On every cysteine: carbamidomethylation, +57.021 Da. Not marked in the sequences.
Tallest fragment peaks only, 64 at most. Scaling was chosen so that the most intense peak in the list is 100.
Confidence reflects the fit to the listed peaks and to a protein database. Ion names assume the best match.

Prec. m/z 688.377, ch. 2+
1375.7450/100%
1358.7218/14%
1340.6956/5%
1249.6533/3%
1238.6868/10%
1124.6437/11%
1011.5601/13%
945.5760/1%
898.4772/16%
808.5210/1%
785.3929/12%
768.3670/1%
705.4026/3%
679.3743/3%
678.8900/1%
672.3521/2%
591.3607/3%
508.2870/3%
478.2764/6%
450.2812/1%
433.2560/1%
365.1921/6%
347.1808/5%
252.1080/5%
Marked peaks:
y4+	508.2870
y6+	785.3929
y7+	898.4772
y8+	1011.5601
y9+	1124.6437
y10+	1238.6868
b2+	252.1080
b3+	365.1921
b4+	478.2764
b5+	591.3607
b6+	705.4026
y3-H2O+	433.2560
y6-NH3+	768.3670
b3-H2O+	347.1808
a4+	450.2812
prec-H2O++	679.3743
prec+	1375.7450
Matches: {"HNLLLNYGLYR": "99%"}
Calculated monoisotopic mass: 1374.7408 Da
Share of listed intensity explained: 88%
Bond coverage: 7 of 10
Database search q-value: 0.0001
Neutral mass: 1374.739 Da
Peptide ends: one end was not made by the enzyme

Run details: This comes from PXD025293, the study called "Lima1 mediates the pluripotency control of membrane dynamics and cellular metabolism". Species of origin: Mus musculus. Conditions of this sample: treatment: proximity-dependent biotinylation of Lima1 interactors; extract: anti-biotin antibody enrichment of biotinylated peptides. Cleaved with trypsin. Measurements were performed with timsTOF Pro as the instrument. The software merged each recognised isotope cluster into one peak at charge 1.